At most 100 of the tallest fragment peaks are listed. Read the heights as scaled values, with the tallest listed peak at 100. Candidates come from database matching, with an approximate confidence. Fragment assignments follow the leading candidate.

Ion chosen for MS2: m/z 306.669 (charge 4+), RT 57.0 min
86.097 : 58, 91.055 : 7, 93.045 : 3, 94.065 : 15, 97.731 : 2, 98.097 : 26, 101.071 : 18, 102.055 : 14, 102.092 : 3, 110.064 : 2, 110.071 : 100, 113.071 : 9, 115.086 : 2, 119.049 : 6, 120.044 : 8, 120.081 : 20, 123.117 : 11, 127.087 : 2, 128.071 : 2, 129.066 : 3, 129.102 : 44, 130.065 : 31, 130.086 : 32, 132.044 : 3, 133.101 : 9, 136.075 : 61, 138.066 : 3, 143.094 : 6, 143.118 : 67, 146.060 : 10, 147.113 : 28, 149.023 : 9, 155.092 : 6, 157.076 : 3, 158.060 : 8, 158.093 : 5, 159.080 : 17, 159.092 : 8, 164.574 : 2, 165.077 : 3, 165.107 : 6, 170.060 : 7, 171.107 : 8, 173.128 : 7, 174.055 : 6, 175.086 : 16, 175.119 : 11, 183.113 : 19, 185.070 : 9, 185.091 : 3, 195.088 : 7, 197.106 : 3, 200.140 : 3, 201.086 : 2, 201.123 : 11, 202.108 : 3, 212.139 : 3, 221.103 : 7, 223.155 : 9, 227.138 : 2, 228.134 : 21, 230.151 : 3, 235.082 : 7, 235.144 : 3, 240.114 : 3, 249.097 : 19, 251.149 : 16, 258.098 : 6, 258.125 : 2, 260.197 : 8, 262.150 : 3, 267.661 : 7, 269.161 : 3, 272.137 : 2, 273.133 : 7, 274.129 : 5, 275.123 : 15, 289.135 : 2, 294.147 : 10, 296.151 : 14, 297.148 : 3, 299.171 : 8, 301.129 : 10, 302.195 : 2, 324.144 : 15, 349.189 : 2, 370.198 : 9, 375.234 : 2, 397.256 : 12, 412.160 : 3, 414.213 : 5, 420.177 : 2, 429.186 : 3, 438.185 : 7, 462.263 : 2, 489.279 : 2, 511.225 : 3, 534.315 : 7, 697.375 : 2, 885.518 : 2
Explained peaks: 147.113 -> y1 | 260.197 -> y2 | 397.256 -> y3 | 534.315 -> y4 | 267.661 -> y4^2 | 697.375 -> y5 | 349.189 -> y5^2 | 228.134 -> b2 | 299.171 -> b3 | 129.102 -> y1-18 | 130.086 -> y1-17 | 143.118 -> a1 | 200.140 -> a2 | 438.185 -> int(YHH) | 86.097 -> imm(L/I) | 102.055 -> imm(E) | 110.071 -> imm(H) | 136.075 -> imm(Y)
Proposed peptides:
1. (cam)-IGAEVYHHLK (more likely than not)
Observed mass: 1222.647 Da

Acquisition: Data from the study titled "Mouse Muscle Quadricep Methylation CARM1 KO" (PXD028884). The sample material stems from Mus musculus. Recorded for this sample: material: quadriceps muscle; genotype: CARM1 muscle knockout; extract: monomethyl arginine immunoaffinity enrichment. The peptides come from proteins digested with trypsin. The instrument in this experiment was Q Exactive HF; ions were fragmented by HCD.